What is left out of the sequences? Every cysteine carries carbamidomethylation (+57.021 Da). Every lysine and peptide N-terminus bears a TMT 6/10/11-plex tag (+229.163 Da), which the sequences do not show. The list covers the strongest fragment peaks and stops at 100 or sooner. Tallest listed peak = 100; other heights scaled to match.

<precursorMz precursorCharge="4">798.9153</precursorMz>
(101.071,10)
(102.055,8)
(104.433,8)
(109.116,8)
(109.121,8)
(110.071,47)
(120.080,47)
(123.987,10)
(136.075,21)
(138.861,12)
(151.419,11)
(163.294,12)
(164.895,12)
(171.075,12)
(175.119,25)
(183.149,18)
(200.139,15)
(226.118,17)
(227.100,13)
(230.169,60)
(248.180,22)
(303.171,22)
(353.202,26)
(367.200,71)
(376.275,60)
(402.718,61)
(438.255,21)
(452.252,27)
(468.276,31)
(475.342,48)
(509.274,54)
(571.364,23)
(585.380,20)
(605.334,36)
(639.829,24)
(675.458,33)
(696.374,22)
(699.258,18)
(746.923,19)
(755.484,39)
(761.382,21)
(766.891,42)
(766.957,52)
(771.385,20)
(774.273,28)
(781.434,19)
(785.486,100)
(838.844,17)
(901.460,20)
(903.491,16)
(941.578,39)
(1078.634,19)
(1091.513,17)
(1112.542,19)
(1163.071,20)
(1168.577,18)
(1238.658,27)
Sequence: THHQAVNFNIFEGMVCHGVPLVTISR (firm, 99%)
Modified residues: only the fixed ones
Formula: C139[13C]4H223N40[15N]O38S2
Calculated mass: 3191.6324 Da
Bond coverage: 13 of 25
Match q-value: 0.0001
Protein's organism: Felis catus
Neutral mass: 3191.632 Da
Stretches of unproven order: T1-H2, F8-N9, F11-V15, G18-V19, P20-S25
Annotated peaks:
  101.071 immonium Q
  102.055 immonium E
  110.071 immonium H
  120.080 immonium F
  175.119 y1
  230.169 intact tag
  303.171 b3++
  367.200 b4++
  402.718 b5++
  452.252 b6++
  468.276 b2
  509.274 b7++
  605.334 b3
  639.829 b9++
  696.374 b10++
  785.486 y7
  901.460 y16++
  903.491 b6
  941.578 y9
  1078.634 y10
  1238.658 y11

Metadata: In terms of species, the sample is from Felis catus. Conditions of this sample: material: kidney cortex. Peptides were generated by digestion with trypsin. Instrument used: Orbitrap Fusion Lumos.